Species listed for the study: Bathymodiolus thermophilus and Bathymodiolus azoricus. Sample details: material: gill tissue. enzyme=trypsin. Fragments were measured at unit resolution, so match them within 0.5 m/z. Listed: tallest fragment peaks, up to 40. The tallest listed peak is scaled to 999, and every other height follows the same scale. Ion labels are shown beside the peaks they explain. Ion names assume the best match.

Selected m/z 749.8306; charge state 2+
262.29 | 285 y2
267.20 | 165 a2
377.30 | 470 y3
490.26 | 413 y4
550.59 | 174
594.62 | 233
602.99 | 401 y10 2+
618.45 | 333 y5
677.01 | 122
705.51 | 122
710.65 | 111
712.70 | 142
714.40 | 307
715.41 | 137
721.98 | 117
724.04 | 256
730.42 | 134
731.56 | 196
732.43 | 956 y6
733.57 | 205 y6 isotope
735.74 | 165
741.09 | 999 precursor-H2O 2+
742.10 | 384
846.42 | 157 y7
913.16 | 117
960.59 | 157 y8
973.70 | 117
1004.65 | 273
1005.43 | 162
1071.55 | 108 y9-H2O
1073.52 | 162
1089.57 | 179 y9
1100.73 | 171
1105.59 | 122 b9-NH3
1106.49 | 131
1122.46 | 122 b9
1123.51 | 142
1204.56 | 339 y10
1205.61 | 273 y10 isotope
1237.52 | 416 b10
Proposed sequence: FFDENNNQIDSR - very strong
PTMs: none
Elemental formula: C63H91N19O24
Theoretical neutral mass: 1497.6484 Da
Precursor error: -1.2 ppm
Intensity explained: 61%
Backbone bonds with an ion: 9 of 11
Order taken from the database: S11-R12